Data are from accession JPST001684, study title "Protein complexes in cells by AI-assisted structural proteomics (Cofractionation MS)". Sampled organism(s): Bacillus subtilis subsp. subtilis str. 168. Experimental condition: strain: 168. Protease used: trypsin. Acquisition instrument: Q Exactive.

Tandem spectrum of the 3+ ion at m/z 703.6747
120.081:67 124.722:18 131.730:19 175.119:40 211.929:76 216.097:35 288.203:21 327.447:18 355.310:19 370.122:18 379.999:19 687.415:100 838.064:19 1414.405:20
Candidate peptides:
* TNADVQDMPGM[Oxidation]FVNTLALR: unlikely, 30%
* TNADVQDM[Oxidation]PGMFVNTLALR: unlikely, 30%
* another sequence or form: possible, 40%
These differ only in where the modification sits.
Neutral mass: 2108.002 Da
Labelled peaks for the leading candidate:
120.081 67 imm F
124.722 18 none
131.730 19 none
175.119 40 y1
211.929 76 none
216.097 35 b2
288.203 21 y2
327.447 18 none
355.310 19 none
370.122 18 none
379.999 19 none
687.415 100 y6
838.064 19 none
1414.405 20 none